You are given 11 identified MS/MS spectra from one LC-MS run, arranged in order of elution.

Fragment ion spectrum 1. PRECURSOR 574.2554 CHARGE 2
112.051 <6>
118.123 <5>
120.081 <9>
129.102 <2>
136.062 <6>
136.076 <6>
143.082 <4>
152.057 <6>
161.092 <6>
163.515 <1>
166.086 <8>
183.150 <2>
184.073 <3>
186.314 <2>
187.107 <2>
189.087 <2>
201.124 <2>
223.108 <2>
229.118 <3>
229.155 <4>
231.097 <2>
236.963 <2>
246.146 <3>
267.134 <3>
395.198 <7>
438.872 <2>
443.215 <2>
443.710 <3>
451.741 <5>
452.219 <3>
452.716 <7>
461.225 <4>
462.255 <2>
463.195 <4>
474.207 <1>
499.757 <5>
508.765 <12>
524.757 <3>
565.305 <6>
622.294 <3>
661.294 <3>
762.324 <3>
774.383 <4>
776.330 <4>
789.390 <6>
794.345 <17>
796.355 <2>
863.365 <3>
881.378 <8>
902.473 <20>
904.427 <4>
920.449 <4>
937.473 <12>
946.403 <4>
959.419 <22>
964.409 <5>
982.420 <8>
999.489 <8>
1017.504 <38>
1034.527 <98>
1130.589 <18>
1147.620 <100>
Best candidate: TSYNRGDSTF (confidence 0.95)
Peak annotations:
112.051 <6> none
118.123 <5> none
120.081 <9> Imm-F
129.102 <2> none
136.062 <6> none
136.076 <6> Imm-Y
143.082 <4> none
152.057 <6> none
161.092 <6> a(2)
163.515 <1> none
166.086 <8> y(1)
183.150 <2> none
184.073 <3> none
186.314 <2> none
187.107 <2> none
189.087 <2> b(2)
201.124 <2> none
223.108 <2> none
229.118 <3> none
229.155 <4> none
231.097 <2> none
236.963 <2> none
246.146 <3> none
267.134 <3> y(2)
395.198 <7> none
438.872 <2> none
443.215 <2> none
443.710 <3> none
451.741 <5> none
452.219 <3> none
452.716 <7> none
461.225 <4> none
462.255 <2> none
463.195 <4> none
474.207 <1> none
499.757 <5> none
508.765 <12> none
524.757 <3> none
565.305 <6> none
622.294 <3> b(5)
661.294 <3> none
762.324 <3> none
774.383 <4> none
776.330 <4> b(7)-H2O
789.390 <6> none
794.345 <17> b(7)
796.355 <2> y(7)
863.365 <3> b(8)-H2O
881.378 <8> b(8)
902.473 <20> none
904.427 <4> none
920.449 <4> none
937.473 <12> none
946.403 <4> none
959.419 <22> y(8)
964.409 <5> b(9)-H2O
982.420 <8> b(9)
999.489 <8> none
1017.504 <38> none
1034.527 <98> none
1130.589 <18> none
1147.620 <100> none

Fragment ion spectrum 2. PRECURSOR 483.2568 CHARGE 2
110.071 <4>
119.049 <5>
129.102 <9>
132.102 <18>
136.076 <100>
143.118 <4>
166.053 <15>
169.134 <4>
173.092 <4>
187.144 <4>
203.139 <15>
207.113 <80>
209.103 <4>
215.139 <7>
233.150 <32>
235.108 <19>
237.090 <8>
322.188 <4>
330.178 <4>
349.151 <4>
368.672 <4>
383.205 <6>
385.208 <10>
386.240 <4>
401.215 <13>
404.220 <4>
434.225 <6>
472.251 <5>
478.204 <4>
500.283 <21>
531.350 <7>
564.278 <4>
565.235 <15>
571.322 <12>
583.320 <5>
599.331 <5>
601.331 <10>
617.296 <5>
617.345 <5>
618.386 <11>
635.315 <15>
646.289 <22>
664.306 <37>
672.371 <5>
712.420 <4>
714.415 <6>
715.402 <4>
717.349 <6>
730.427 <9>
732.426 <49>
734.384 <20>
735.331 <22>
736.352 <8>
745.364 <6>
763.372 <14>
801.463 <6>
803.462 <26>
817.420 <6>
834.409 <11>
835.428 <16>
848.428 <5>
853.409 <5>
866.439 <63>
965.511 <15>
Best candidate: VPENHSVAL (confidence 0.98)
Peak annotations:
110.071 <4> Imm-H
119.049 <5> none
129.102 <9> none
132.102 <18> y(1)
136.076 <100> none
143.118 <4> none
166.053 <15> none
169.134 <4> a(2)
173.092 <4> none
187.144 <4> none
203.139 <15> y(2)
207.113 <80> none
209.103 <4> none
215.139 <7> none
233.150 <32> none
235.108 <19> none
237.090 <8> none
322.188 <4> none
330.178 <4> none
349.151 <4> none
368.672 <4> none
383.205 <6> none
385.208 <10> none
386.240 <4> none
401.215 <13> none
404.220 <4> none
434.225 <6> none
472.251 <5> none
478.204 <4> PENH internal
500.283 <21> none
531.350 <7> none
564.278 <4> none
565.235 <15> PENHS internal
571.322 <12> none
583.320 <5> none
599.331 <5> none
601.331 <10> none
617.296 <5> none
617.345 <5> none
618.386 <11> none
635.315 <15> none
646.289 <22> b(6)-H2O
664.306 <37> b(6)
672.371 <5> none
712.420 <4> none
714.415 <6> none
715.402 <4> none
717.349 <6> none
730.427 <9> none
732.426 <49> none
734.384 <20> none
735.331 <22> none
736.352 <8> none
745.364 <6> b(7)-H2O
763.372 <14> b(7)
801.463 <6> none
803.462 <26> none
817.420 <6> none
834.409 <11> b(8)
835.428 <16> none
848.428 <5> y(8)-H2O
853.409 <5> none
866.439 <63> y(8)
965.511 <15> p
Probably mixed in: YANSKAVTL, charge 2, m/z 483.77; its peaks: 233.150 y(2), 235.108 b(2), 349.151 b(3), 531.350 y(5), 564.278 b(5), 618.386 y(6), 635.315 b(6), 732.426 y(7), 734.384 b(7), 803.462 y(8), 835.428 b(8)

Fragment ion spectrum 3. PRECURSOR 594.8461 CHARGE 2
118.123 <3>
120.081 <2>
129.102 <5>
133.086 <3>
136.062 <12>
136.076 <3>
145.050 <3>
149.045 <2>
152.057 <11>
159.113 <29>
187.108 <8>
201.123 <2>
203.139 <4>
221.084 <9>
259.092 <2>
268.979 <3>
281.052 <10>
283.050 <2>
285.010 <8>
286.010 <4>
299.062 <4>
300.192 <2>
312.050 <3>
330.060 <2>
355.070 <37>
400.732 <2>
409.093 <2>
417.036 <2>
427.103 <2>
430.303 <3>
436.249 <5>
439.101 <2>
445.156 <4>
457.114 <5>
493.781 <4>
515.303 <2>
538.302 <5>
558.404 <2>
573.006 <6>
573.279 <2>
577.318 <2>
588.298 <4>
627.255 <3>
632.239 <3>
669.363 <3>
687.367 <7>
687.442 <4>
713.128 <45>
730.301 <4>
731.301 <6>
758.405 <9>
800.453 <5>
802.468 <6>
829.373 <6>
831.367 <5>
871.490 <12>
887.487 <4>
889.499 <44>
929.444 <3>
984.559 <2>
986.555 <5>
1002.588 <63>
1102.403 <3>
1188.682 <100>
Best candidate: SVISDEKKVAL (confidence 0.99)
Peak annotations:
118.123 <3> none
120.081 <2> none
129.102 <5> none
133.086 <3> none
136.062 <12> none
136.076 <3> none
145.050 <3> none
149.045 <2> none
152.057 <11> none
159.113 <29> a(2)
187.108 <8> b(2)
201.123 <2> none
203.139 <4> y(2)
221.084 <9> none
259.092 <2> none
268.979 <3> none
281.052 <10> none
283.050 <2> none
285.010 <8> none
286.010 <4> none
299.062 <4> none
300.192 <2> b(3)
312.050 <3> none
330.060 <2> none
355.070 <37> none
400.732 <2> none
409.093 <2> none
417.036 <2> none
427.103 <2> none
430.303 <3> y(4)
436.249 <5> y(8)-H2O 2+
439.101 <2> none
445.156 <4> none
457.114 <5> none
493.781 <4> b(9) 2+
515.303 <2> none
538.302 <5> none
558.404 <2> y(5)
573.006 <6> none
573.279 <2> none
577.318 <2> none
588.298 <4> none
627.255 <3> none
632.239 <3> none
669.363 <3> none
687.367 <7> none
687.442 <4> y(6)
713.128 <45> none
730.301 <4> none
731.301 <6> none
758.405 <9> none
800.453 <5> none
802.468 <6> y(7)
829.373 <6> none
831.367 <5> none
871.490 <12> y(8)-H2O
887.487 <4> b(8)
889.499 <44> y(8)
929.444 <3> none
984.559 <2> none
986.555 <5> b(9)
1002.588 <63> y(9)
1102.403 <3> none
1188.682 <100> p

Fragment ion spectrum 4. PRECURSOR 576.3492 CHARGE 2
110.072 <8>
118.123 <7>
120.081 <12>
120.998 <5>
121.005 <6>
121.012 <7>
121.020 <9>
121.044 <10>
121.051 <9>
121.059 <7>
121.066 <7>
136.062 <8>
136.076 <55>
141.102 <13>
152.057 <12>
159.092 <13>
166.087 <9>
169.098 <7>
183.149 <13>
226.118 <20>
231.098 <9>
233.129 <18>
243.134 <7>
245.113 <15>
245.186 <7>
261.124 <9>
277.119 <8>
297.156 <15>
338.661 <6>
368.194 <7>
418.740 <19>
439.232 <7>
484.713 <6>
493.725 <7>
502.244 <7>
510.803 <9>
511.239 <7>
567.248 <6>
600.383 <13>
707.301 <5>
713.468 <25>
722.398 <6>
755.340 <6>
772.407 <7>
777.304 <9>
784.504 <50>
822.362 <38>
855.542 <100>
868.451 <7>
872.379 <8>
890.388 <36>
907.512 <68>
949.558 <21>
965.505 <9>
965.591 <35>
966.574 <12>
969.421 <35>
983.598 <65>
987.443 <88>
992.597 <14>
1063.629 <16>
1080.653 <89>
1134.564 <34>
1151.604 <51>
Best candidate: APQAALRAQIL (confidence 0.99)
Peak annotations:
110.072 <8> none
118.123 <7> none
120.081 <12> none
120.998 <5> none
121.005 <6> none
121.012 <7> none
121.020 <9> none
121.044 <10> none
121.051 <9> none
121.059 <7> none
121.066 <7> none
136.062 <8> none
136.076 <55> none
141.102 <13> a(2)
152.057 <12> none
159.092 <13> none
166.087 <9> none
169.098 <7> b(2)
183.149 <13> none
226.118 <20> PQ internal
231.098 <9> none
233.129 <18> none
243.134 <7> none
245.113 <15> none
245.186 <7> y(2)
261.124 <9> none
277.119 <8> none
297.156 <15> b(3)
338.661 <6> none
368.194 <7> b(4)
418.740 <19> none
439.232 <7> b(5)
484.713 <6> none
493.725 <7> none
502.244 <7> none
510.803 <9> b(10) 2+
511.239 <7> none
567.248 <6> none
600.383 <13> y(5)
707.301 <5> none
713.468 <25> y(6)
722.398 <6> none
755.340 <6> none
772.407 <7> none
777.304 <9> none
784.504 <50> y(7)
822.362 <38> none
855.542 <100> y(8)
868.451 <7> none
872.379 <8> none
890.388 <36> none
907.512 <68> b(9)
949.558 <21> none
965.505 <9> none
965.591 <35> none
966.574 <12> y(9)-NH3
969.421 <35> none
983.598 <65> y(9)
987.443 <88> none
992.597 <14> none
1063.629 <16> y(10)-NH3
1080.653 <89> y(10)
1134.564 <34> none
1151.604 <51> none
Probably mixed in: YPLEDHTEF, charge 2, m/z 575.76; its peaks: 166.087 y(1), 261.124 b(2), 755.340 b(6), 777.304 y(6), 890.388 y(7), 987.443 y(8)

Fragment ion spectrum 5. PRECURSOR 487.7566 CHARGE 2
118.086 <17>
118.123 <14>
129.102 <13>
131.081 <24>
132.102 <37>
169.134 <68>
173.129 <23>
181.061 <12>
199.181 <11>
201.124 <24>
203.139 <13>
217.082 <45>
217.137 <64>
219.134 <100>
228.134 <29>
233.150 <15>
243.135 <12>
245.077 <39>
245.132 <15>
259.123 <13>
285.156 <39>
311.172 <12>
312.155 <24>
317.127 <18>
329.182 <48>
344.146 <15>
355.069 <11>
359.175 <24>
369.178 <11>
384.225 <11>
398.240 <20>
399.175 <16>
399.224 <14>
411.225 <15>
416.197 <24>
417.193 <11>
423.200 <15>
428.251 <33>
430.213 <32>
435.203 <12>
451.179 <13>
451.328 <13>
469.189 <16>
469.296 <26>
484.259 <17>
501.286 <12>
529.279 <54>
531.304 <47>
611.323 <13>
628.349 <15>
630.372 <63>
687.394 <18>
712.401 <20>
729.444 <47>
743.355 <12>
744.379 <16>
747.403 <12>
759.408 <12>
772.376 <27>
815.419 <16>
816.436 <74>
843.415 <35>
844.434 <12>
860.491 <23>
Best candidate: SAEARAWAL (confidence 0.90)
Peak annotations:
118.086 <17> none
118.123 <14> none
129.102 <13> none
131.081 <24> a(2)
132.102 <37> y(1)
169.134 <68> none
173.129 <23> none
181.061 <12> none
199.181 <11> none
201.124 <24> none
203.139 <13> y(2)
217.082 <45> none
217.137 <64> none
219.134 <100> none
228.134 <29> none
233.150 <15> none
243.135 <12> none
245.077 <39> none
245.132 <15> none
259.123 <13> none
285.156 <39> none
311.172 <12> none
312.155 <24> none
317.127 <18> none
329.182 <48> none
344.146 <15> none
355.069 <11> none
359.175 <24> none
369.178 <11> none
384.225 <11> none
398.240 <20> none
399.175 <16> none
399.224 <14> none
411.225 <15> none
416.197 <24> none
417.193 <11> none
423.200 <15> none
428.251 <33> none
430.213 <32> none
435.203 <12> none
451.179 <13> none
451.328 <13> none
469.189 <16> none
469.296 <26> none
484.259 <17> none
501.286 <12> none
529.279 <54> none
531.304 <47> none
611.323 <13> none
628.349 <15> none
630.372 <63> none
687.394 <18> y(6)
712.401 <20> none
729.444 <47> none
743.355 <12> none
744.379 <16> a(7)
747.403 <12> none
759.408 <12> none
772.376 <27> b(7)
815.419 <16> a(8)
816.436 <74> y(7)
843.415 <35> b(8)
844.434 <12> none
860.491 <23> none
Probably mixed in: LMNAVVQTV, charge 2, m/z 487.77; its peaks: 118.086 y(1), 219.134 y(2), 245.132 b(2), 359.175 b(3), 430.213 b(4), 529.279 b(5), 628.349 b(6)

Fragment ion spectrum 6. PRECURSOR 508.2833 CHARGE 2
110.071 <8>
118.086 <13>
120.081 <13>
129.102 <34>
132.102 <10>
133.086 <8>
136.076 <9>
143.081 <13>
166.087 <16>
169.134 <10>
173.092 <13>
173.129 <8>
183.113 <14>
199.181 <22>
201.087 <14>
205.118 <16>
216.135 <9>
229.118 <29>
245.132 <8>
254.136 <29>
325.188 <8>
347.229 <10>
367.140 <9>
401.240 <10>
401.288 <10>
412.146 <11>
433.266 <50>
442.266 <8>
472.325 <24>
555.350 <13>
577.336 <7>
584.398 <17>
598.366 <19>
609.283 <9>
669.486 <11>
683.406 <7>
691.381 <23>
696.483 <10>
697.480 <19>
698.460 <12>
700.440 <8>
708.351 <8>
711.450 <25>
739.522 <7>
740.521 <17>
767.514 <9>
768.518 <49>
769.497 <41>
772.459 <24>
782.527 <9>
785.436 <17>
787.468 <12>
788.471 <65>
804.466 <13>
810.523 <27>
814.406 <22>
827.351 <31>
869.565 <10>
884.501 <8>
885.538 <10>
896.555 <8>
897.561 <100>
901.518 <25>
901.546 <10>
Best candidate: NPINMVSKL (confidence 0.90)
Peak annotations:
110.071 <8> none
118.086 <13> none
120.081 <13> none
129.102 <34> none
132.102 <10> y(1)
133.086 <8> none
136.076 <9> none
143.081 <13> none
166.087 <16> none
169.134 <10> none
173.092 <13> none
173.129 <8> none
183.113 <14> none
199.181 <22> none
201.087 <14> none
205.118 <16> none
216.135 <9> none
229.118 <29> none
245.132 <8> none
254.136 <29> none
325.188 <8> b(3)
347.229 <10> y(3)
367.140 <9> none
401.240 <10> none
401.288 <10> none
412.146 <11> none
433.266 <50> none
442.266 <8> none
472.325 <24> none
555.350 <13> none
577.336 <7> y(5)
584.398 <17> none
598.366 <19> none
609.283 <9> none
669.486 <11> none
683.406 <7> none
691.381 <23> y(6)
696.483 <10> none
697.480 <19> none
698.460 <12> none
700.440 <8> none
708.351 <8> none
711.450 <25> none
739.522 <7> none
740.521 <17> none
767.514 <9> none
768.518 <49> none
769.497 <41> none
772.459 <24> none
782.527 <9> none
785.436 <17> none
787.468 <12> none
788.471 <65> none
804.466 <13> y(7)
810.523 <27> none
814.406 <22> none
827.351 <31> none
869.565 <10> none
884.501 <8> none
885.538 <10> none
896.555 <8> none
897.561 <100> none
901.518 <25> y(8)
901.546 <10> none
Probably mixed in: LLTRVIAEV, charge 2, m/z 507.32; its peaks: 118.086 y(1), 696.483 b(6), 767.514 b(7), 787.468 y(7), 896.555 b(8)

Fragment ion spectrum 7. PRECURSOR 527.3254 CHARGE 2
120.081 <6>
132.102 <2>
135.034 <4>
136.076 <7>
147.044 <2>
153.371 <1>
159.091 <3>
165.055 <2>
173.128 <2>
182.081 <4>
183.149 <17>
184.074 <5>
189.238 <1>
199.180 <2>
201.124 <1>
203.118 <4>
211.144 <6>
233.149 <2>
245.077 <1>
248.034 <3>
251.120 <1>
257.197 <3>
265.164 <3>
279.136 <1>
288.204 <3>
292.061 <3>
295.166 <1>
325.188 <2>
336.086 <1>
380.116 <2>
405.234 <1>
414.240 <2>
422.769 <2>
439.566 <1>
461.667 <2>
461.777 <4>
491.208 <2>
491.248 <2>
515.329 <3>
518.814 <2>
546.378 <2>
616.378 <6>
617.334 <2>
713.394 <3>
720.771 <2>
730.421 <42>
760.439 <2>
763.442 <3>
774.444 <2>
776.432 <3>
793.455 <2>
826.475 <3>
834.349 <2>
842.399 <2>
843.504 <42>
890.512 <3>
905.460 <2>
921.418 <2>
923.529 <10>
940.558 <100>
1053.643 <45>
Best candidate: LPLNTNIRL (confidence 0.99)
Peak annotations:
120.081 <6> none
132.102 <2> y(1)
135.034 <4> none
136.076 <7> none
147.044 <2> none
153.371 <1> none
159.091 <3> none
165.055 <2> none
173.128 <2> none
182.081 <4> none
183.149 <17> a(2)
184.074 <5> none
189.238 <1> none
199.180 <2> none
201.124 <1> none
203.118 <4> none
211.144 <6> b(2)
233.149 <2> none
245.077 <1> none
248.034 <3> none
251.120 <1> none
257.197 <3> none
265.164 <3> none
279.136 <1> none
288.204 <3> y(2)
292.061 <3> none
295.166 <1> none
325.188 <2> PLN internal
336.086 <1> none
380.116 <2> none
405.234 <1> none
414.240 <2> none
422.769 <2> none
439.566 <1> none
461.667 <2> none
461.777 <4> b(8) 2+
491.208 <2> none
491.248 <2> none
515.329 <3> y(4)
518.814 <2> p-NH3 2+
546.378 <2> none
616.378 <6> y(5)
617.334 <2> none
713.394 <3> y(6)-NH3
720.771 <2> none
730.421 <42> y(6)
760.439 <2> none
763.442 <3> none
774.444 <2> none
776.432 <3> none
793.455 <2> none
826.475 <3> y(7)-NH3
834.349 <2> none
842.399 <2> none
843.504 <42> y(7)
890.512 <3> none
905.460 <2> none
921.418 <2> none
923.529 <10> y(8)-NH3
940.558 <100> y(8)
1053.643 <45> p

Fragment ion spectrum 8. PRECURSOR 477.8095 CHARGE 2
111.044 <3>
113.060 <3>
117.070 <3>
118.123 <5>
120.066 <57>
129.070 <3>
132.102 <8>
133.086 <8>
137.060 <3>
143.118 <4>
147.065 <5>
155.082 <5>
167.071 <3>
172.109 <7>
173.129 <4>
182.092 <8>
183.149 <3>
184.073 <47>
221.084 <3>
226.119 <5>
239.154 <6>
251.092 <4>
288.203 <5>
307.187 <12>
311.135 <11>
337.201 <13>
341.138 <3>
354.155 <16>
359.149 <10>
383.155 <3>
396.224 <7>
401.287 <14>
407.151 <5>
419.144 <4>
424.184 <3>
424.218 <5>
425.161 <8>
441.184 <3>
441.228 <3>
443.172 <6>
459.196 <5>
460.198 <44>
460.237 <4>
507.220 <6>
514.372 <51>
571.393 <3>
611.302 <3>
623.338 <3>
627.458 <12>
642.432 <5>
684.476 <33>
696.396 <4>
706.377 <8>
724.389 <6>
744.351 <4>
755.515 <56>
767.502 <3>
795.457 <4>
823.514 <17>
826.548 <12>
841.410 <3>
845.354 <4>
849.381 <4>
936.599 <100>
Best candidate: QAAGILLRL (confidence 0.99)
Peak annotations:
111.044 <3> none
113.060 <3> none
117.070 <3> none
118.123 <5> none
120.066 <57> none
129.070 <3> none
132.102 <8> y(1)
133.086 <8> none
137.060 <3> none
143.118 <4> none
147.065 <5> none
155.082 <5> none
167.071 <3> none
172.109 <7> a(2)
173.129 <4> none
182.092 <8> b(2)-H2O
183.149 <3> none
184.073 <47> none
221.084 <3> none
226.119 <5> none
239.154 <6> none
251.092 <4> none
288.203 <5> y(2)
307.187 <12> none
311.135 <11> b(4)-NH3
337.201 <13> none
341.138 <3> none
354.155 <16> none
359.149 <10> none
383.155 <3> none
396.224 <7> none
401.287 <14> y(3)
407.151 <5> none
419.144 <4> none
424.184 <3> none
424.218 <5> b(5)-NH3
425.161 <8> none
441.184 <3> none
441.228 <3> none
443.172 <6> none
459.196 <5> none
460.198 <44> none
460.237 <4> none
507.220 <6> none
514.372 <51> y(4)
571.393 <3> none
611.302 <3> none
623.338 <3> none
627.458 <12> y(5)
642.432 <5> none
684.476 <33> y(6)
696.396 <4> none
706.377 <8> none
724.389 <6> none
744.351 <4> none
755.515 <56> y(7)
767.502 <3> none
795.457 <4> none
823.514 <17> b(8)
826.548 <12> y(8)
841.410 <3> none
845.354 <4> none
849.381 <4> none
936.599 <100> none

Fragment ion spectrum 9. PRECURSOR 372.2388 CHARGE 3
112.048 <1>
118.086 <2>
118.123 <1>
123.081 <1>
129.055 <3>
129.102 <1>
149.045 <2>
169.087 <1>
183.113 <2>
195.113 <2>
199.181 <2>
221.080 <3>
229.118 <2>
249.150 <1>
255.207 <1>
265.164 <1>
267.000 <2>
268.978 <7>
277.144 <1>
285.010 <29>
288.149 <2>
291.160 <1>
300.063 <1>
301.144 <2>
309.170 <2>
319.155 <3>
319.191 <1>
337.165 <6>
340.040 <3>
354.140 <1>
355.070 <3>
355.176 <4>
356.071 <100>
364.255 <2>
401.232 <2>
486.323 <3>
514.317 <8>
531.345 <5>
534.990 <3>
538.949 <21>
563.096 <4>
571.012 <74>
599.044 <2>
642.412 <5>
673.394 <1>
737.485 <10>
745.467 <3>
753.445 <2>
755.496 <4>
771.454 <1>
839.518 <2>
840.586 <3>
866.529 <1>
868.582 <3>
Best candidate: RMLIKLLEV (confidence 0.90)
Peak annotations:
112.048 <1> none
118.086 <2> y(1)
118.123 <1> none
123.081 <1> none
129.055 <3> none
129.102 <1> none
149.045 <2> none
169.087 <1> none
183.113 <2> none
195.113 <2> none
199.181 <2> none
221.080 <3> none
229.118 <2> y(2)-H2O
249.150 <1> b(4)-NH3 2+
255.207 <1> none
265.164 <1> none
267.000 <2> none
268.978 <7> none
277.144 <1> none
285.010 <29> none
288.149 <2> b(2)
291.160 <1> none
300.063 <1> none
301.144 <2> none
309.170 <2> none
319.155 <3> none
319.191 <1> none
337.165 <6> none
340.040 <3> none
354.140 <1> none
355.070 <3> none
355.176 <4> none
356.071 <100> none
364.255 <2> none
401.232 <2> b(3)
486.323 <3> a(4)
514.317 <8> b(4)
531.345 <5> none
534.990 <3> none
538.949 <21> none
563.096 <4> none
571.012 <74> none
599.044 <2> none
642.412 <5> b(5)
673.394 <1> none
737.485 <10> b(6)-H2O
745.467 <3> none
753.445 <2> none
755.496 <4> b(6)
771.454 <1> none
839.518 <2> none
840.586 <3> a(7)
866.529 <1> none
868.582 <3> b(7)

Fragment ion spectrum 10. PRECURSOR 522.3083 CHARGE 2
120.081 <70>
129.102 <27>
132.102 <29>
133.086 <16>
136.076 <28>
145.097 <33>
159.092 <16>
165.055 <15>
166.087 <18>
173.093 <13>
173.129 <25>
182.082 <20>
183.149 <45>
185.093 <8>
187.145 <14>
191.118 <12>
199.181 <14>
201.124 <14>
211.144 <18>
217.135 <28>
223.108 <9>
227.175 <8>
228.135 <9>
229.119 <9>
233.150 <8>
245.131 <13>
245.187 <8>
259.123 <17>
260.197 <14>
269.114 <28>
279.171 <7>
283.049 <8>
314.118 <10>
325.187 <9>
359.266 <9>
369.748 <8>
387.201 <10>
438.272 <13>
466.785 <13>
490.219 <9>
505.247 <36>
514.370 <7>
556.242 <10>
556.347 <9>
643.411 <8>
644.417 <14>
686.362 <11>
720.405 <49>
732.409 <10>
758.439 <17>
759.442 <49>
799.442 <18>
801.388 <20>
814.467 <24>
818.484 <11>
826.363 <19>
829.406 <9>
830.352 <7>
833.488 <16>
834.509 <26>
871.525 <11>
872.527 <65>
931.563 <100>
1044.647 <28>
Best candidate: TALDEIRLL (confidence 0.90)
Peak annotations:
120.081 <70> none
129.102 <27> none
132.102 <29> y(1)
133.086 <16> none
136.076 <28> none
145.097 <33> a(2)
159.092 <16> none
165.055 <15> none
166.087 <18> none
173.093 <13> b(2)
173.129 <25> none
182.082 <20> none
183.149 <45> none
185.093 <8> none
187.145 <14> none
191.118 <12> none
199.181 <14> none
201.124 <14> none
211.144 <18> none
217.135 <28> none
223.108 <9> none
227.175 <8> y(2)-H2O
228.135 <9> none
229.119 <9> none
233.150 <8> none
245.131 <13> none
245.187 <8> y(2)
259.123 <17> none
260.197 <14> none
269.114 <28> none
279.171 <7> none
283.049 <8> none
314.118 <10> none
325.187 <9> none
359.266 <9> none
369.748 <8> none
387.201 <10> none
438.272 <13> none
466.785 <13> none
490.219 <9> none
505.247 <36> none
514.370 <7> y(4)
556.242 <10> none
556.347 <9> none
643.411 <8> y(5)
644.417 <14> none
686.362 <11> none
720.405 <49> none
732.409 <10> none
758.439 <17> y(6)
759.442 <49> none
799.442 <18> b(7)
801.388 <20> none
814.467 <24> none
818.484 <11> none
826.363 <19> none
829.406 <9> none
830.352 <7> none
833.488 <16> none
834.509 <26> none
871.525 <11> y(7)
872.527 <65> none
931.563 <100> none
1044.647 <28> none

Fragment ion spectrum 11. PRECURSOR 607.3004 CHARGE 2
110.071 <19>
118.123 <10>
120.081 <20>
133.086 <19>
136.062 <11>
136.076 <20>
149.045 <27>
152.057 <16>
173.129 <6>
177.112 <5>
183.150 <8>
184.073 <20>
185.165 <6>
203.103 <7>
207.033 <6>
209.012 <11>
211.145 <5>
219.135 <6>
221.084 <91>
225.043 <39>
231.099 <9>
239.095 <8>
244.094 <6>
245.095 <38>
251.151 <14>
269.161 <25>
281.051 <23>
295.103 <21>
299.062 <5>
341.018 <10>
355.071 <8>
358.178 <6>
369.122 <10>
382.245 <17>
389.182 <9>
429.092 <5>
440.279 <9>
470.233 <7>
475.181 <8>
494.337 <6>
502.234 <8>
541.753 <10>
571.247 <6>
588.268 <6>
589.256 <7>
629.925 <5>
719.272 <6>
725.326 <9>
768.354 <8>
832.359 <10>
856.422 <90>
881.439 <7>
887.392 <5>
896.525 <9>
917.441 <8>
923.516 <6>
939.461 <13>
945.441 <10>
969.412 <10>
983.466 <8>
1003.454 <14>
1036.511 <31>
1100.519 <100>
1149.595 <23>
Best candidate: IPM(+15.99)PDFDLHL (confidence 0.99)
Peak annotations:
110.071 <19> Imm-H
118.123 <10> none
120.081 <20> Imm-F
133.086 <19> none
136.062 <11> none
136.076 <20> none
149.045 <27> none
152.057 <16> none
173.129 <6> none
177.112 <5> none
183.150 <8> a(2)
184.073 <20> none
185.165 <6> none
203.103 <7> none
207.033 <6> none
209.012 <11> none
211.145 <5> b(2)
219.135 <6> none
221.084 <91> none
225.043 <39> none
231.099 <9> none
239.095 <8> none
244.094 <6> none
245.095 <38> none
251.151 <14> y(2)-H2O
269.161 <25> y(2)
281.051 <23> none
295.103 <21> none
299.062 <5> none
341.018 <10> none
355.071 <8> none
358.178 <6> b(3)
369.122 <10> none
382.245 <17> y(3)
389.182 <9> none
429.092 <5> none
440.279 <9> none
470.233 <7> y(8)-CH4SO 2+
475.181 <8> PDFD internal
494.337 <6> none
502.234 <8> y(8) 2+
541.753 <10> b(9) 2+
571.247 <6> none
588.268 <6> PDFDL internal
589.256 <7> none
629.925 <5> none
719.272 <6> PM(+15.99)PDFD internal
725.326 <9> PDFDLH internal
768.354 <8> b(7)-CH4SO
832.359 <10> b(7)
856.422 <90> y(7)
881.439 <7> b(8)-CH4SO
887.392 <5> none
896.525 <9> none
917.441 <8> a(8)
923.516 <6> none
939.461 <13> y(8)-CH4SO
945.441 <10> b(8)
969.412 <10> none
983.466 <8> none
1003.454 <14> y(8)
1036.511 <31> y(9)-CH4SO
1100.519 <100> y(9)
1149.595 <23> none

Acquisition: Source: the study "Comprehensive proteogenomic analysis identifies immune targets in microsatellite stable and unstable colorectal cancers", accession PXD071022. Species sampled: Homo sapiens. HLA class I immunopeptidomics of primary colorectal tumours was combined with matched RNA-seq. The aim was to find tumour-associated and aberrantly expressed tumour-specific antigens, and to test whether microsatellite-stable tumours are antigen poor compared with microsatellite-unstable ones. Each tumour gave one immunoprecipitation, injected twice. Recorded for this sample: material: primary tumor tissue (rectum); clinical group: rectum adenocarcinoma; extract: HLA class I peptides (W6/32 immunoprecipitation). The analysis was done without digesting the sample with a protease. MS instrument: Orbitrap Ascend.